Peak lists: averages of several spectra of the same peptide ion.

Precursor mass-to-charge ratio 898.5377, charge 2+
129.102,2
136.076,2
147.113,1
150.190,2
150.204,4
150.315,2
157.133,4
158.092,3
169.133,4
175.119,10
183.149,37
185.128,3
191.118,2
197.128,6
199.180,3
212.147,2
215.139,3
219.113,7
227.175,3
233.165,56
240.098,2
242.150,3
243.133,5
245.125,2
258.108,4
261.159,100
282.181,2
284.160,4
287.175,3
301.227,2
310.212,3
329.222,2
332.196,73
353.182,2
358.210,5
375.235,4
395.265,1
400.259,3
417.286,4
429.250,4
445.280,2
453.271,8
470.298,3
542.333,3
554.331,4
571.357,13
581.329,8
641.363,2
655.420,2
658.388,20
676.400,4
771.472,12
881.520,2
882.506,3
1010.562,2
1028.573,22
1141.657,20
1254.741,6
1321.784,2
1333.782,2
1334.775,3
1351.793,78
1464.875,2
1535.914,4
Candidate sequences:
1. IFALPIIEQISPVLSR, 99%
Calculated mass: 1795.0608 Da; Matched intensity: 89%; Bonds covered: 11 of 15
What each peak is: b2 (261.159), y12 (1351.793), b3 (332.196), a2 (233.165), y9 (1028.573), y6 (658.388), y10 (1141.657), y5 (571.357), y7 (771.472), y1 (175.119), internal PIIEQ (581.329), internal PIIE (453.271), internal FA (219.113), internal PV (197.128), y11 (1254.741), internal IE (243.133), y3-NH3 (358.210), internal PV-CO (169.133), a4 (417.286), y12 2+ (676.400), internal SPV (284.160), y14 (1535.914), internal EQ (258.108), internal AL-CO (157.133), internal FALP (429.250), y3 (375.235), y5-NH3 (554.331), internal IE-CO (215.139), internal II-CO (199.180), y8-NH3 (882.506), b5 (542.333), internal PVL (310.212), internal AL (185.128), internal II (227.175), y12-NH3 (1334.775), internal QI (242.150), y1-NH3 (158.092), y2-NH3 (245.125), internal EQ-H2O (240.098), internal FA-CO (191.118), y13 (1464.875), y9-H2O (1010.562), y6-NH3 (641.363), y12-H2O (1333.782), b4 (445.280), internal ALP (282.181), b6 (655.420), y8-H2O (881.520), internal ALPI (395.265)

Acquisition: The analysed material came from Escherichia coli. Fragmentation was carried out by HCD.